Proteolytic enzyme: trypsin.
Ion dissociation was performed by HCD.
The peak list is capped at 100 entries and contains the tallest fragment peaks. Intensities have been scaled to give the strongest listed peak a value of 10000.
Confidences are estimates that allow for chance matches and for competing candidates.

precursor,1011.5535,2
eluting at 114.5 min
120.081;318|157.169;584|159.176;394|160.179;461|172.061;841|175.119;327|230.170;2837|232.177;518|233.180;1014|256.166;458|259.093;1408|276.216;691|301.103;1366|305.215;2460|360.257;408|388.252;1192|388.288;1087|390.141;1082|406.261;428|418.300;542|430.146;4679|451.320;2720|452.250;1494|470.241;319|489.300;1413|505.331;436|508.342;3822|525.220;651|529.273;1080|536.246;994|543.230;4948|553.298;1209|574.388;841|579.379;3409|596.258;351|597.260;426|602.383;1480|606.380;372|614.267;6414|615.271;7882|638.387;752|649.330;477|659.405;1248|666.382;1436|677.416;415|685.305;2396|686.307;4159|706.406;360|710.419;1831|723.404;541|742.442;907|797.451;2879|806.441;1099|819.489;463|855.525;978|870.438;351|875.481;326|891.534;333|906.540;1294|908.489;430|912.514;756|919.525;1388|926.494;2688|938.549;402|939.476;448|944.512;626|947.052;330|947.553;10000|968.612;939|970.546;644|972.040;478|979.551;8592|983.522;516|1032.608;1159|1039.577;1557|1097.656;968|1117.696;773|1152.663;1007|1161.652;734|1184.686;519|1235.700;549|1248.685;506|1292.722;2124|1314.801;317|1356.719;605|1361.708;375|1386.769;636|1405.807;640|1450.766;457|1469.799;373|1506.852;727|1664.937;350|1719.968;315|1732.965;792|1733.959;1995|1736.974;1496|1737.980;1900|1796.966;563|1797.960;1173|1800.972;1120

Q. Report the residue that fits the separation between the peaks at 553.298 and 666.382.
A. Delta = 113.084; match: leucine or isoleucine (L/I) (residue mass 113.084).

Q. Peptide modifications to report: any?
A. Modified: yes (a TMTpro tag on the N-terminus, oxidation on M1, oxidation on M5 and a TMTpro tag on K13).

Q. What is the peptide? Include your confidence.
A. [TMTpro]-M[Oxidation]TIGM[Oxidation]LIESMAGK[TMTpro]
P(correct): 99%

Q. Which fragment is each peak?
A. 451.320 -> y1, 508.342 -> y2, 579.379 -> y3, 710.419 -> y4, 797.451 -> y5, 926.494 -> y6, 1039.577 -> y7, 1152.663 -> y8, 1356.719 -> y10, 1469.799 -> y11, 452.250 -> b1, 553.298 -> b2, 666.382 -> b3, 723.404 -> b4, 870.438 -> b5, 983.522 -> b6, 908.489 -> y6-H2O, 1235.700 -> y9-CH4SO, 1292.722 -> y10-CH4SO, 1405.807 -> y11-CH4SO, 1506.852 -> y12-CH4SO, 489.300 -> b2-CH4SO, 602.383 -> b3-CH4SO, 659.405 -> b4-CH4SO, 806.441 -> b5-CH4SO, 919.525 -> b6-CH4SO, 1032.608 -> b7-CH4SO, 1161.652 -> b8-CH4SO, 1248.685 -> b9-CH4SO, 1450.766 -> b11-CH4SO, 638.387 -> a3, 979.551 -> p-CH4SO^2+, 305.215 -> whole tag

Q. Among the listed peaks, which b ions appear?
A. b1, b2, b3, b4, b5 and b6.

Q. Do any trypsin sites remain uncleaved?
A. None present.

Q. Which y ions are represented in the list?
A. y1, y2, y3, y4, y5, y6, y7, y8, y10 and y11.